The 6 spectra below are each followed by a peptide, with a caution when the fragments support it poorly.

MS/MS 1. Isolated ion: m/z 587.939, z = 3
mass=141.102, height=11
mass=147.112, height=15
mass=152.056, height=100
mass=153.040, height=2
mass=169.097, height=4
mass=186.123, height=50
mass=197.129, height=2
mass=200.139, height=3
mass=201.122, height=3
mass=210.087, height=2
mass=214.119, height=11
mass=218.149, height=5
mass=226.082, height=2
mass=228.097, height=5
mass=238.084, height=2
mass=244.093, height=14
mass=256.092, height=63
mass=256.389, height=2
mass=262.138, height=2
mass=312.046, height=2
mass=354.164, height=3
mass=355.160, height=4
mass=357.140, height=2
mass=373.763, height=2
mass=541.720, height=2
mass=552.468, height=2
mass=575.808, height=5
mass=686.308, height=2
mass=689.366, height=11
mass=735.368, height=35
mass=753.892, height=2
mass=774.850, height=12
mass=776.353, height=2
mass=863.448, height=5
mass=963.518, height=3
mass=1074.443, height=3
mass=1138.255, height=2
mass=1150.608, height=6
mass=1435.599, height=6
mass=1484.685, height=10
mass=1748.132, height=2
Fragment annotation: 147.112 -> y1, 186.123 -> a2, 214.119 -> b2, 262.138 -> y2, 689.366 -> b6, 774.850 -> y13++, 1435.599 -> y12, 1484.685 -> y13-CH4SO
Assignment: NVLTNFHAM(+15.99)SMTHDK
Match confidence: 55%
Alternatives: NVLTNFHAMSM(+15.99)THDK, probability 35%
Same sequence; the site is what is uncertain.
Protein's organism: Caenorhabditis elegans | Precursor neutral mass: 1760.795 Da

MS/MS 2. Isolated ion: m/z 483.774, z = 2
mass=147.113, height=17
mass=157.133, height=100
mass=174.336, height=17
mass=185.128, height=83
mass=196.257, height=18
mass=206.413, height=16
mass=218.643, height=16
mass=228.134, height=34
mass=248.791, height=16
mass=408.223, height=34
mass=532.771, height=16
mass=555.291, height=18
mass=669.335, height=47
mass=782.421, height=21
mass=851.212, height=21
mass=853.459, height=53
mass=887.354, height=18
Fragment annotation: 147.113 -> y1, 157.133 -> a2, 185.128 -> b2, 228.134 -> internal-LN, 408.223 -> y3, 555.291 -> y4, 669.335 -> y5, 782.421 -> y6, 853.459 -> y7
Assignment: IALNFFNK
Match confidence: 99%
PTMs: none | Chemical formula: C47H71N11O11 | Protein's organism: Caenorhabditis elegans | Precursor neutral mass: 965.533 Da

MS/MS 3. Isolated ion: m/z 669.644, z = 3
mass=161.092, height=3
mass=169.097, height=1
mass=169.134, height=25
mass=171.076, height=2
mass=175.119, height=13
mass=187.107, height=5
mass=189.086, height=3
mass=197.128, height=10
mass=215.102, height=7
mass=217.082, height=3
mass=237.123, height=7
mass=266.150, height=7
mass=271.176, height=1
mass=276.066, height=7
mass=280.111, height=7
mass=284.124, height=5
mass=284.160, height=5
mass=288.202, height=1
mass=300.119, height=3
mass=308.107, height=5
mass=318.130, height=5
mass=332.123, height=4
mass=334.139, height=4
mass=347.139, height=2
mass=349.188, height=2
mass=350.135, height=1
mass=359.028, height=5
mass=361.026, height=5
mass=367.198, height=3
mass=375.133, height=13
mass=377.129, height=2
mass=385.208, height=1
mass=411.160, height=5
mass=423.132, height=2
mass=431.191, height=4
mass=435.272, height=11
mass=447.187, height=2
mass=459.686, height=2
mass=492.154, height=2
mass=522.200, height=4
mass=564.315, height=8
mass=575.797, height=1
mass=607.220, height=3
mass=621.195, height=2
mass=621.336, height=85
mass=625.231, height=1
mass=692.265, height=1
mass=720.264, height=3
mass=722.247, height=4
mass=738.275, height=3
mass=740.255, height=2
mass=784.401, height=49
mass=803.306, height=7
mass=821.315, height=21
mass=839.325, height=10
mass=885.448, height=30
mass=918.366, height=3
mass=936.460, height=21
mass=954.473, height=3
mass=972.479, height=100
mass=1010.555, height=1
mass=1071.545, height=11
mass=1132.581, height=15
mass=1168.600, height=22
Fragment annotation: 161.092 -> internal-ST-CO, 169.134 -> internal-PV-CO, 171.076 -> internal-ST-H2O, 175.119 -> y1, 187.107 -> a2, 189.086 -> internal-ST, 197.128 -> internal-PV, 215.102 -> b2, 217.082 -> internal-SE, 266.150 -> internal-PVS-H2O, 271.176 -> y2-NH3, 276.066 -> internal-DC(+57.02), 280.111 -> internal-C(+57.02)F-CO, 284.160 -> internal-PVS, 288.202 -> y2, 300.119 -> internal-SET-H2O, 308.107 -> internal-C(+57.02)F, 318.130 -> internal-SET, 332.123 -> internal-YGE-H2O, 334.139 -> internal-GEF, 347.139 -> a3, 350.135 -> internal-YGE, 375.133 -> b3, 385.208 -> internal-TPVS, 423.132 -> internal-DC(+57.02)F, 435.272 -> y3, 522.200 -> b4, 564.315 -> y4, 575.797 -> y10-H2O++, 621.336 -> y5, 720.264 -> b6-H2O, 738.275 -> b6, 784.401 -> y6, 821.315 -> b7-H2O, 839.325 -> b7, 885.448 -> y7, 918.366 -> b8-H2O, 954.473 -> y8-H2O, 972.479 -> y8, 1071.545 -> y9, 1168.600 -> y10
Assignment: VDC(+57.02)FSETPVSTYGEFLR
Match confidence: 99%
PTMs: carbamidomethylation on C3 | Chemical formula: C89H131N21O30S | Protein's organism: Caenorhabditis elegans | Precursor neutral mass: 2005.910 Da

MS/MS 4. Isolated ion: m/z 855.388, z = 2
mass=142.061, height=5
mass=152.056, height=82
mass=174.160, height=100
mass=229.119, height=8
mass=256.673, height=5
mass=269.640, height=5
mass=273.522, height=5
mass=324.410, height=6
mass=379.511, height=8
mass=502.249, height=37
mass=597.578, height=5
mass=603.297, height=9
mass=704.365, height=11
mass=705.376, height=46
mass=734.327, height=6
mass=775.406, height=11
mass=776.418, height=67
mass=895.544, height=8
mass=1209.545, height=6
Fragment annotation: 229.119 -> b2, 502.249 -> y4, 603.297 -> y5, 734.327 -> y6, 1209.545 -> y10
Assignment: DIGSQFQEAMTPEEK
Match confidence: 90%
PTMs: none | Chemical formula: C72H112N18O28S | Protein's organism: Caenorhabditis elegans | Precursor neutral mass: 1708.761 Da

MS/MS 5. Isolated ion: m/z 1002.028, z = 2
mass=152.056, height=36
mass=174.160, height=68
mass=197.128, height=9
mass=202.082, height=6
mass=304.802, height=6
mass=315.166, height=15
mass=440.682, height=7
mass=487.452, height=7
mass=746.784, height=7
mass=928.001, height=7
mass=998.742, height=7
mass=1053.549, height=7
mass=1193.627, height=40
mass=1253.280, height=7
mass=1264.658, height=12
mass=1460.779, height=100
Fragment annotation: 197.128 -> internal-PV, 202.082 -> internal-SN, 315.166 -> b3, 1193.627 -> y11, 1264.658 -> y12, 1460.779 -> y14
Assignment: LSNVEPVAPSPYVMTITGK
Match confidence: 60%
Alternatives: anything else, probability 40%
Precursor neutral mass: 2002.041 Da

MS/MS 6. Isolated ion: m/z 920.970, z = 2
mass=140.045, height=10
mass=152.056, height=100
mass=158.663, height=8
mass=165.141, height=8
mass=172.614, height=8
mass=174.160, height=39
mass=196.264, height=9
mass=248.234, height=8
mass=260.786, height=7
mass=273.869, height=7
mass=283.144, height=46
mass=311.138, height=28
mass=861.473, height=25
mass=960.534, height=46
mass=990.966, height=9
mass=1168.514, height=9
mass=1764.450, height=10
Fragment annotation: 283.144 -> a2, 311.138 -> b2, 861.473 -> y8, 960.534 -> y9
Assignment: FYLDDQVVTGSQEIVK
Match confidence: 60%
Alternatives: anything else, probability 40%
Precursor neutral mass: 1839.925 Da

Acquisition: This one is from Caenorhabditis elegans. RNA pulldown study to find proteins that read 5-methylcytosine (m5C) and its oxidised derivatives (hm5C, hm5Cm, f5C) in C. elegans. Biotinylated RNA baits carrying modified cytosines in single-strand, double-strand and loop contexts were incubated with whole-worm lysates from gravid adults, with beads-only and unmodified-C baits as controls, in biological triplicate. The digest was prepared with trypsin. The spectra were recorded on Q Exactive. The peak lists were processed by MaxQuant, which moves fragments of known charge to their 1+ m/z.